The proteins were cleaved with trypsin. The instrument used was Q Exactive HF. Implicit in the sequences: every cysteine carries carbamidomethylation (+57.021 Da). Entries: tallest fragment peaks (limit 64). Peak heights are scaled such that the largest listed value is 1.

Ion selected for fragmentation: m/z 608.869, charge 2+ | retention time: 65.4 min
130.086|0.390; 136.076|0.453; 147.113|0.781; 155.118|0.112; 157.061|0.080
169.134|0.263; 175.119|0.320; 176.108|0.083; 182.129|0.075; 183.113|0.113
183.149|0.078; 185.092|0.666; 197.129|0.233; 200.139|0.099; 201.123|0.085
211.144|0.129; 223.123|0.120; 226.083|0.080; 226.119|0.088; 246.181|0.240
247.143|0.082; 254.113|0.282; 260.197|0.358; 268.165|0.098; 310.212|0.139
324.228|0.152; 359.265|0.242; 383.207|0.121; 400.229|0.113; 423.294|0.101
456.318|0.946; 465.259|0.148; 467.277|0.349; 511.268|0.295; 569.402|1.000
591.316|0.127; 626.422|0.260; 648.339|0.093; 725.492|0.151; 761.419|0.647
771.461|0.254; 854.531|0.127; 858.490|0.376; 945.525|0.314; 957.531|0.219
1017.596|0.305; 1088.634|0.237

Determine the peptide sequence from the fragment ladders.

The precursor sits at m/z 608.869 with charge 2+, so the neutral mass is 1215.723 Da.

y ions: C-terminus first, starting mass water plus a proton (19.018):
y1 147.113: +128.095 = K
y2 260.197: +113.084 = L/I
y3 359.265: +99.068 = V
y4 456.318: +97.053 = P
y5 569.402: +113.084 = L/I
y6 626.422: +57.020 = G
y7 725.492: +99.070 = V
y8 854.531: +129.039 = E
y9 1017.596: +163.065 = Y
y10 1088.634: +71.038 = A
Subtracting the last y ion from MH+: 128.10 = K

Take a proton (1.007) as the start and read the b series from the N-terminus:
b2 200.139: +199.132 = maybe A + K; order not shown
b? 591.316: +391.177 = an unassigned stretch
b? 648.339: +57.023 = G
b? 761.419: +113.080 = L/I
b? 957.531: +196.112 = maybe P + V; order not shown
MH+ - H2O - last b ion: 241.19 = maybe K + L/I; order not shown

The matching peptide is KAYEVGLPVIK; 1215.723 Da is its calculated mass. Telling L from I takes more than these masses.

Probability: 99%
Interpreted peaks: [(130.086, "y1-NH3"), (136.076, "Imm-Y"), (147.113, "y1"), (169.134, "int. PV-CO"), (182.129, "b2-H2O"), (183.113, "b2-NH3"), (183.149, "int. LP-CO"), (197.129, "int. PV"), (200.139, "b2"), (211.144, "int. LP"), (260.197, "y2"), (268.165, "int. GLP"), (310.212, "int. LPV"), (359.265, "y3"), (423.294, "int. LPVI"), (456.318, "y4"), (569.402, "y5"), (591.316, "b5"), (626.422, "y6"), (648.339, "b6"), (725.492, "y7"), (761.419, "b7"), (854.531, "y8"), (957.531, "b9"), (1017.596, "y9"), (1088.634, "y10")]